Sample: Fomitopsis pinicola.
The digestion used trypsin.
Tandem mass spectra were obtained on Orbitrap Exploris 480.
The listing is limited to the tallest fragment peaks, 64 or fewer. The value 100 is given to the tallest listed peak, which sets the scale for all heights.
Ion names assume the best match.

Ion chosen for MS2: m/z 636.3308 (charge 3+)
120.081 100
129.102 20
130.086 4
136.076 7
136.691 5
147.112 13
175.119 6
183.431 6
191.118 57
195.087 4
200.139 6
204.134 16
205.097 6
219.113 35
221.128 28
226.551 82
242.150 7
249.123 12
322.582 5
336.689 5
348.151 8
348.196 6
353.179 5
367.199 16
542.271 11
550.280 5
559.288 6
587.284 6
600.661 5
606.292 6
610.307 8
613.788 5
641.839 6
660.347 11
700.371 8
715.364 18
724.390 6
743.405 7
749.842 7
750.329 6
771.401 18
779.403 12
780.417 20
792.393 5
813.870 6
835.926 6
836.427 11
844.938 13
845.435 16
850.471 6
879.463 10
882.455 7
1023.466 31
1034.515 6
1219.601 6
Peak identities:
147.112  y1 +K
204.134  y2 +G
542.271  y6
1219.601  y12
610.307  y12++
844.938  y16++
219.113  b2 +AF
348.151  b3 +E
780.417  b14++
129.102  y1-H2O
130.086  y1-NH3
879.463  y9-H2O
715.364  y14-NH3++
835.926  y16-H2O++
836.427  y16-NH3++
771.401  b14-H2O++
191.118  a2
195.087  internal GH
242.150  internal LQ
120.081  Imm-F
845.435  y16++ M+1
Rank 1: AFELQVANHELLGHGSGK
Reliability: very likely
Formula: C84H131N25O26 | Theoretical neutral mass: 1905.9697 Da | Explained intensity: 53% | Cleavages seen: 7 of 17 | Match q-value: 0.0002 | Residues the ladder does not order: A1-F2, L4-V6, A7-L12, G13-H14, G15-S16